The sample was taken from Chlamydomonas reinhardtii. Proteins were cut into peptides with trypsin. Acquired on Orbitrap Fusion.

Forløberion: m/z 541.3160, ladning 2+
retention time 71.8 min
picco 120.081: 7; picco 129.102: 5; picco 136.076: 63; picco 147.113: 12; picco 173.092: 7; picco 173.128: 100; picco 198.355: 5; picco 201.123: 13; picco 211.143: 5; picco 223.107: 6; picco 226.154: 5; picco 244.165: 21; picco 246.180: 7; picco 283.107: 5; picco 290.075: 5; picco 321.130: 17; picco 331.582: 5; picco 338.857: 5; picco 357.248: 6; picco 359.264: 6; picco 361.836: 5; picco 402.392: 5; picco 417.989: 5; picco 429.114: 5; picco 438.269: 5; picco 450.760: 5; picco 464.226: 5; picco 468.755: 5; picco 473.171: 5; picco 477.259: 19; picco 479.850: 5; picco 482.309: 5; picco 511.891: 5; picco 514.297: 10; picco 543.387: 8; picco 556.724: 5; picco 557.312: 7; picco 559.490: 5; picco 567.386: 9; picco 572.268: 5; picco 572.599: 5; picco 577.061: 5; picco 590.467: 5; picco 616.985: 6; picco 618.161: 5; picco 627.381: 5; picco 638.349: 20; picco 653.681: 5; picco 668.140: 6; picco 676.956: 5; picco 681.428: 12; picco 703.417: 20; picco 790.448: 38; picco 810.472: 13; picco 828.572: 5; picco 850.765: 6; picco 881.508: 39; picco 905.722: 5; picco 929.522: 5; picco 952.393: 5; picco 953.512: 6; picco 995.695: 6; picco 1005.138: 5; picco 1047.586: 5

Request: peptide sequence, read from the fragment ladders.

The 2+ precursor ion, m/z 541.3160, has neutral mass 1080.617 Da.

y series from the C-terminal end, starting value H2O + H+ (19.018):
y1 147.113: +128.095 = K
y2 244.165: +97.052 = P
y3 357.248: +113.083 = L/I
y5 567.386: +210.138 = a gap (could be L/I + P, in either order)
y6 681.428: +114.042 = N
y7 810.472: +129.044 = E
y8 881.508: +71.036 = A
Step from the last y ion to MH+: 200.12 = a gap (could be L/I + S, or T + V, in either order)

Putting the steps together: (200.12 Da)AEN(210.138 Da)LPK. This is not a full sequence. L is written for L/I.

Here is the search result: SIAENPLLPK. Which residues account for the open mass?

Gap 200.12 -> SI (200.116)
Gap 210.138 -> PL (210.137)
The peptide's calculated mass is 1080.618 Da.

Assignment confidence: firm, 99%
Peak labels: 173.128 a2; 881.508 y8; 244.165 y2; 810.472 y7; 201.123 b2; 681.428 y6; 147.113 y1; 567.386 y5; 357.248 y3; 438.269 int(NPLL); 226.154 y2-H2O; 129.102 y1-H2O